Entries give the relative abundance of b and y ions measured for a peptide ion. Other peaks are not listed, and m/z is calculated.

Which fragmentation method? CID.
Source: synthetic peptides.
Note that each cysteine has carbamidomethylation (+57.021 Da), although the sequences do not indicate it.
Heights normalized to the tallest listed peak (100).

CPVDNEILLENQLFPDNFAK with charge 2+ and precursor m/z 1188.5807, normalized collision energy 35
(357.159 3) (b3)
(472.186 5) (b4)
(479.261 9) (y4)
(586.229 2) (b5)
(594.288 3) (y5)
(691.341 100) (y6)
(715.272 7) (b6)
(828.356 11) (b7)
(838.409 46) (y7)
(895.970 2) (y15²⁺)
(941.440 9) (b8)
(951.493 15) (y8)
(952.991 1) (y16²⁺)
(1010.505 1) (y17²⁺)
(1054.524 11) (b9)
(1079.552 6) (y9)
(1193.595 2) (y10)
(1297.609 3) (b11)
(1322.638 31) (y11)
(1425.668 6) (b12)
(1435.722 30) (y12)
(1538.752 16) (b13)
(1548.806 27) (y13)
(1661.890 7) (y14)
(1685.820 34) (b14)
(1790.932 2) (y15)
(1897.900 2) (b16)
(1904.975 4) (y16)

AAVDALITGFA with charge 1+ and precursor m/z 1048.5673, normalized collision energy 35
(508.277 1) (y5)
(541.298 6) (b6)
(621.361 1) (y6)
(654.382 18) (b7)
(755.430 13) (b8)
(807.425 1) (y8)
(812.451 19) (b9)
(959.520 100) (b10)

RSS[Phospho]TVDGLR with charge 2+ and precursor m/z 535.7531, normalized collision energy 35
(175.119 8) (y1)
(244.140 17) (b2)
(288.203 2) (y2)
(345.224 100) (y3)
(392.155 1) (b7²⁺)
(411.139 4) (b3)
(414.187 7) (y7²⁺)
(457.703 4) (y8²⁺)
(460.251 10) (y4)
(512.186 4) (b4)
(559.320 6) (y5)
(611.255 7) (b5)
(660.367 28) (y6)
(726.282 46) (b6)
(783.303 2) (b7)
(827.366 14) (y7)
(896.387 8) (b8)
(914.398 2) (y8)